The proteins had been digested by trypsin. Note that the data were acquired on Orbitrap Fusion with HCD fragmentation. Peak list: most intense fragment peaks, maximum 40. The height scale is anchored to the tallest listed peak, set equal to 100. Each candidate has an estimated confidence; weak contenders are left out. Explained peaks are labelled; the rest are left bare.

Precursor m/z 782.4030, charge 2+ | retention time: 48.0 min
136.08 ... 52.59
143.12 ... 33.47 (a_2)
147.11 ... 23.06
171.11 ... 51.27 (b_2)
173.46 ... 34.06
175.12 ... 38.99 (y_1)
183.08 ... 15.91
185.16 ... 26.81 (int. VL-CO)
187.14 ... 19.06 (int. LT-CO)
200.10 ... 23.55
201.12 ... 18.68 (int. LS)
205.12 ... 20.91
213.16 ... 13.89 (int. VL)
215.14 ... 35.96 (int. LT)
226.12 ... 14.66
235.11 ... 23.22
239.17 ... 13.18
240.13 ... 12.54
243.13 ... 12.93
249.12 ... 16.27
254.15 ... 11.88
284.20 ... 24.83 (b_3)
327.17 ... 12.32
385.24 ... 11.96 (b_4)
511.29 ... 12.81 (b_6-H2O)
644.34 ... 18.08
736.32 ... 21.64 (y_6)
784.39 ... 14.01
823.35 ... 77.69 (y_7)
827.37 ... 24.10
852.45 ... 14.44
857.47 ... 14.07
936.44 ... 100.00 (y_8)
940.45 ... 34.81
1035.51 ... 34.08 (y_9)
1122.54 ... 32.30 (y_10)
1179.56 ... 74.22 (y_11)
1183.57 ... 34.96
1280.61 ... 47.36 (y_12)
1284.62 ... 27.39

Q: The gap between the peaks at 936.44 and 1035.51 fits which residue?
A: Observed 99.07, residue mass 99.07, matched to valine (V).

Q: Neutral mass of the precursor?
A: Taking the proton mass 1.00728 off the m/z and then multiplying by 2 gives 1562.791 Da.

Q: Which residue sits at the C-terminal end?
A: Arginine, i.e. R.

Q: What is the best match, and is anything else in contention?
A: VALTGSVLSNNAMMR
Match confidence: 99%

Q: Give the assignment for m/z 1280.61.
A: Peak at m/z 1280.61, assigned y_12: the last 12 residues (TGSVLSNNAMMR), charge 1+.

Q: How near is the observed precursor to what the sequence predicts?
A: The expected m/z is 782.4027, making the error +0.4 ppm.

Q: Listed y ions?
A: y1, y6, y7, y8, y9, y10, y11 and y12.